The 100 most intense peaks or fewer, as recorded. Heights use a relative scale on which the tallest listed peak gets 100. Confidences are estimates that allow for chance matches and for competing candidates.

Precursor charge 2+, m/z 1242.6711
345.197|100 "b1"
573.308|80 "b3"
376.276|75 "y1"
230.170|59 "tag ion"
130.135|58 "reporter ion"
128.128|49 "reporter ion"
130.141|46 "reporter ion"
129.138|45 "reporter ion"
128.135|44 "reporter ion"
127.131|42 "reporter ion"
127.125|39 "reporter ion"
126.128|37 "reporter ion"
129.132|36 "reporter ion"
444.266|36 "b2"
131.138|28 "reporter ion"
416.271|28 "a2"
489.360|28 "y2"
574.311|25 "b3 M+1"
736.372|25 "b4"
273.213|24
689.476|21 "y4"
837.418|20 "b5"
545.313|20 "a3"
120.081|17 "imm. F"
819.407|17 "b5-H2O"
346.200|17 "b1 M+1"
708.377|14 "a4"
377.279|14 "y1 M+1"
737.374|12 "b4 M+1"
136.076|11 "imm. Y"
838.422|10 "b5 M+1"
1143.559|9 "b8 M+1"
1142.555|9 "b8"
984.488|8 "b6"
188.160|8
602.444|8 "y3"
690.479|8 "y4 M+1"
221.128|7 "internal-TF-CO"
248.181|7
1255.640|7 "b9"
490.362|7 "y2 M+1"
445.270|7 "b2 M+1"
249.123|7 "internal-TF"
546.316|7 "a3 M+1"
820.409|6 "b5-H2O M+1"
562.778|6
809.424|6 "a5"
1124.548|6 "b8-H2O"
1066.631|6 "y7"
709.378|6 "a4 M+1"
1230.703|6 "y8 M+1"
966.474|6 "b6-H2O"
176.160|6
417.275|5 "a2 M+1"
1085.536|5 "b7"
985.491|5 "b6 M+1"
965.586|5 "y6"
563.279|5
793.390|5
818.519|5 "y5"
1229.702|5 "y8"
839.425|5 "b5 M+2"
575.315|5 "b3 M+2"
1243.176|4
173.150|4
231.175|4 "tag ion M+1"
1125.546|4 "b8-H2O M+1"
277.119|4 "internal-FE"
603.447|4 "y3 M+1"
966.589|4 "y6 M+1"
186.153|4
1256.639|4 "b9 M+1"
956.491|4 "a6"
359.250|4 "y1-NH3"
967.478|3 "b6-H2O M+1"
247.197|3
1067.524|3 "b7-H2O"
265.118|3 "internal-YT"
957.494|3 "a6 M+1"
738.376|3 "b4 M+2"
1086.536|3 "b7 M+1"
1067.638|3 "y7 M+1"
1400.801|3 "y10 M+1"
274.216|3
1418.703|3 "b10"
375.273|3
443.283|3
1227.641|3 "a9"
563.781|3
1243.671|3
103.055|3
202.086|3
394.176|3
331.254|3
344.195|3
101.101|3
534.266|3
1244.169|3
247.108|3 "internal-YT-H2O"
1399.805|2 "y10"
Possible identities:
  [TMT6plex]-DVEYTFTGIYTFESLIK[TMT6plex] (0.99)
PTMs: a TMT 6/10/11-plex tag on the N-terminus and a TMT 6/10/11-plex tag on K17 | Chemical formula: C112[13C]8H180N20[15N]2O34 | Precursor mass error: +1.4 ppm | Matched intensity: 92% | Protein: Sodium channel protein type 4 subunit alpha (Scn4a, Q9ER60) | Residues: 159-175 | Observed mass: 2483.328 Da | Order not fixed by the main ion series: none

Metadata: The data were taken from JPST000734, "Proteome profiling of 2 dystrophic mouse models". Species: Mus musculus. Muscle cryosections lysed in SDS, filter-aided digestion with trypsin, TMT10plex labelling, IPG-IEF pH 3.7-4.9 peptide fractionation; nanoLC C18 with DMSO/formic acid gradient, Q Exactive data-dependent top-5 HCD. The digesting enzyme was trypsin. MS/MS on Q Exactive, fragmentation by HCD.